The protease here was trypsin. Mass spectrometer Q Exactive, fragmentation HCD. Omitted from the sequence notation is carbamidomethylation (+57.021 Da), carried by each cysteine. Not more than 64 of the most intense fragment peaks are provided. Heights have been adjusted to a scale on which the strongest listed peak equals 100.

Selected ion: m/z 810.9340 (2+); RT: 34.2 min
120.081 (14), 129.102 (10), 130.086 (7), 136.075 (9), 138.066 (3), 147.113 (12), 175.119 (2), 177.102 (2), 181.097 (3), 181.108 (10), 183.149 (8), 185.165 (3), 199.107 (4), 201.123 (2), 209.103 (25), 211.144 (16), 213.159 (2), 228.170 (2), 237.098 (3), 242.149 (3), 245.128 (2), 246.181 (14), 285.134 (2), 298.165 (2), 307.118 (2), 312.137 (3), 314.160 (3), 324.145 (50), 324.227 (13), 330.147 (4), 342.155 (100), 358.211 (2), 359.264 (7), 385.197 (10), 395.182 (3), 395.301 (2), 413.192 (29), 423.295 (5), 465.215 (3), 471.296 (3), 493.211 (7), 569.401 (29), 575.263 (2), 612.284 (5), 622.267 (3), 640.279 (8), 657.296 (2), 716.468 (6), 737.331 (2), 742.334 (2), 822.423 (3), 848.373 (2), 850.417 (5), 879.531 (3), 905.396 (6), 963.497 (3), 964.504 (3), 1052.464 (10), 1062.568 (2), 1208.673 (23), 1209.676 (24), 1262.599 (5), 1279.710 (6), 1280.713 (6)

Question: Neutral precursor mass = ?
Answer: Take the m/z, subtract 1.00728, multiply what remains by 2, and you get 1619.853 Da.

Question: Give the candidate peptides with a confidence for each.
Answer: GFHAPTMYFPLIVK (0.99)

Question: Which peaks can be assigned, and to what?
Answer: 120.08 (immonium F), 129.10 (y1-H2O), 130.09 (y1-NH3), 136.08 (immonium Y), 147.11 (y1), 177.10 (a2), 181.10 (int. PT-H2O), 181.11 (int. HA-CO), 183.15 (int. PL-CO), 185.17 (int. IV-CO), 199.11 (int. PT), 209.10 (int. HA), 211.14 (int. PL), 213.16 (int. IV), 228.17 (y2-H2O), 245.13 (int. FP), 246.18 (y2), 285.13 (int. FH), 312.14 (int. PTM-H2O), 314.16 (a3), 324.15 (b3-H2O), 324.23 (int. PLI), 330.15 (int. PTM), 342.16 (b3), 358.21 (int. FPL), 359.26 (y3), 385.20 (a4), 395.18 (b4-H2O), 413.19 (b4), 423.30 (int. PLIV), 471.30 (int. FPLI), 493.21 (int. PTMY), 569.40 (y5), 575.26 (b10²⁺), 640.28 (int. PTMYF), 716.47 (y6), 737.33 (int. PTMYFP), 742.33 (b7), 879.53 (y7), 905.40 (b8), 1052.46 (b9), 1208.67 (y10), 1209.68 (y10 M+1), 1262.60 (b11), 1279.71 (y11), 1280.71 (y11 M+1)

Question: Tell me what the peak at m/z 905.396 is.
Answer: The ion b8 accounts for m/z 905.396: the first 8 residues (GFHAPTMY), charge 1+.

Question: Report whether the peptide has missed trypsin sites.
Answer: No.

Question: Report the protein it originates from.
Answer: Probable glycine dehydrogenase (decarboxylating) subunit 2 (gcvPB, B5Y9D3, Coprothermobacter proteolyticus), residues 405 to 418.

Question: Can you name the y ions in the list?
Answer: y1, y2, y3, y5, y6, y7, y10 and y11.